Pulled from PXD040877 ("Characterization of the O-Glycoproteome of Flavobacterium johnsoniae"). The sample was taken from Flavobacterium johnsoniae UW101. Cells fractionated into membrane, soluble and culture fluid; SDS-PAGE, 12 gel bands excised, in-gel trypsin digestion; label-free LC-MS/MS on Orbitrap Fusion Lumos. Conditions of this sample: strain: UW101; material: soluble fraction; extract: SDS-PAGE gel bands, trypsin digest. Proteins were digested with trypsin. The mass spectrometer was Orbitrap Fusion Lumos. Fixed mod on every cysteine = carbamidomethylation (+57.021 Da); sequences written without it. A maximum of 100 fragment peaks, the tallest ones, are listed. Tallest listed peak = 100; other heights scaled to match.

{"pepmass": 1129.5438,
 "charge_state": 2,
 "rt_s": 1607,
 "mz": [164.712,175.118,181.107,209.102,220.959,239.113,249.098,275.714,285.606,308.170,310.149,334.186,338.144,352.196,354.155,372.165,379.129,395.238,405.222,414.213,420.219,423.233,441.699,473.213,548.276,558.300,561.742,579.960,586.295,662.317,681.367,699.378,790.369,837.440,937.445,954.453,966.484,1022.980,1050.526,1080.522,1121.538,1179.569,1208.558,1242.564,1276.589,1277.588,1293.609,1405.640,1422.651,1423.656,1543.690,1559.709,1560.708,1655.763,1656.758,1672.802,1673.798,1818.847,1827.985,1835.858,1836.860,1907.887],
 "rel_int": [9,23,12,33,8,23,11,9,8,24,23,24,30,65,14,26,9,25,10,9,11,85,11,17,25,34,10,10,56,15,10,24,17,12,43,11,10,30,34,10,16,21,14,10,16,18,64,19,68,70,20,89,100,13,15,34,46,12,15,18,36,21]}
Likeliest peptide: LTHAYLHENEIFQNGATGSR, 0.99
Monoisotopic mass: 2257.0876 Da | Precursor error: -6.4 ppm | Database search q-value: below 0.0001 | Protein match: 8-amino-7-oxononanoate synthase (Fjoh_0814, A5FLR6) | Species: Flavobacterium johnsoniae | Precursor neutral mass: 2257.073 Da | Residues the ladder does not order: L1-H3, G15-A16, T17-S19
Assigned peaks: y1 (175.12); y4 (420.22); y6 (548.28); y7 (662.32); y8 (790.37); y9 (937.45); y10 (1050.53); y11 (1179.57); y12 (1293.61); y13 (1422.65); y14 (1559.71); y15 (1672.80); y16 (1835.86); b3 (352.20); b4 (423.23); b5 (586.30); b6 (699.38); b10 (1208.56); y12-NH3 (1276.59); y15-NH3 (1655.76); b3-H2O (334.19); b4-H2O (405.22); b6-H2O (681.37); a4 (395.24); a5 (558.30); int(HA-CO) (181.11); int(HA) (209.10); int(TH) (239.11); int(THA) (310.15); int(HAY) (372.17); int(YLH) (414.21); int(THAY) (473.21); y12-NH3 isotope (1277.59); y13 isotope (1423.66); y14 isotope (1560.71); y15-NH3 isotope (1656.76); y15 isotope (1673.80); y16 isotope (1836.86)